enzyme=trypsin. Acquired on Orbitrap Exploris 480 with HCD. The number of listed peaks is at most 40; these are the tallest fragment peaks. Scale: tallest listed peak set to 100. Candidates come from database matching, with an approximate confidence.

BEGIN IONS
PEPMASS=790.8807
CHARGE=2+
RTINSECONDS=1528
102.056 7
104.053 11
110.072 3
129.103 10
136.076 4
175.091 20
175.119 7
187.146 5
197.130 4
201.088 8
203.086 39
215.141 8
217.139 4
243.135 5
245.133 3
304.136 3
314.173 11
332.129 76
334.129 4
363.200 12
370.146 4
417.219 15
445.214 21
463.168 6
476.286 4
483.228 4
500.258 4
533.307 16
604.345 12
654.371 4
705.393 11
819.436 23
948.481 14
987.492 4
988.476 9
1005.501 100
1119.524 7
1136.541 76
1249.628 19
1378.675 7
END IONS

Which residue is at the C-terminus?
It is arginine (R).

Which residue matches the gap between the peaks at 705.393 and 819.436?
The two peaks differ by 114.043; this matches asparagine (N), residue mass 114.043.

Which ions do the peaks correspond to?
175.119 -> y1, 363.200 -> y3, 476.286 -> y4, 533.307 -> y5, 604.345 -> y6, 705.393 -> y7, 819.436 -> y8, 948.481 -> y9, 1005.501 -> y10, 1136.541 -> y11, 1249.628 -> y12, 1378.675 -> y13, 203.086 -> b2, 332.129 -> b3, 445.214 -> b4, 987.492 -> y10-H2O, 988.476 -> y10-NH3, 1119.524 -> y11-NH3, 175.091 -> a2, 304.136 -> a3, 417.219 -> a4, 201.088 -> internal AE, 215.141 -> internal EI-CO, 217.139 -> internal IM-CO, 243.135 -> internal EI, 245.133 -> internal IM, 314.173 -> internal AEI, 102.056 -> E immonium, 104.053 -> M immonium

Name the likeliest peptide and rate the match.
MAEIMGENTAGLSTR (prob. 0.99)

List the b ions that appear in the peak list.
b2, b3 and b4.

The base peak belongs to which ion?
The ion at m/z 1005.501 is y10, corresponding to the last 10 residues (GENTAGLSTR), charge 1+.